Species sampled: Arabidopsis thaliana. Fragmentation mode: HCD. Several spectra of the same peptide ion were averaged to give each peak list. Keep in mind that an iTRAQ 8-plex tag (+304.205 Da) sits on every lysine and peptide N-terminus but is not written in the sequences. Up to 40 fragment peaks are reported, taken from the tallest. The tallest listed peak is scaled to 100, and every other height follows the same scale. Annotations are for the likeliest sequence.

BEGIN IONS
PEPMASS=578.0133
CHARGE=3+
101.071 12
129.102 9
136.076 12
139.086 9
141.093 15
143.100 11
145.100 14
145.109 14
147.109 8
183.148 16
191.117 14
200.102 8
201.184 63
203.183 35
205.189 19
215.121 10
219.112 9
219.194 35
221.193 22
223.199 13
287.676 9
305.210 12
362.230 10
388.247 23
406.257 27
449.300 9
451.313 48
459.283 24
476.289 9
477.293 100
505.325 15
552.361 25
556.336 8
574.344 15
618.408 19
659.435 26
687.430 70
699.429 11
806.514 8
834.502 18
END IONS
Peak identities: {"y1+": 451.313, "y2+": 552.361, "y3+": 699.429, "b1+": 406.257, "b2+": 477.293, "b3+": 574.344, "b4+": 687.430, "b5+": 834.502, "b2-H2O+": 459.283, "b3-H2O+": 556.336, "a2+": 449.300, "a4+": 659.435, "FA-CO internal": 191.117, "AQ internal": 200.102, "FA internal": 219.112, "imm Q": 101.071, "whole tag": 305.210}
Proposed sequence: TAPIFAQFTK
Reliability: almost certain, 99%
Elemental formula: C68[13C]14H130N18[15N]2O20 | Intensity explained: 52% | From protein: ATP synthase subunit O, mitochondrial (At5g13450, Q96251) | Residues: 90-99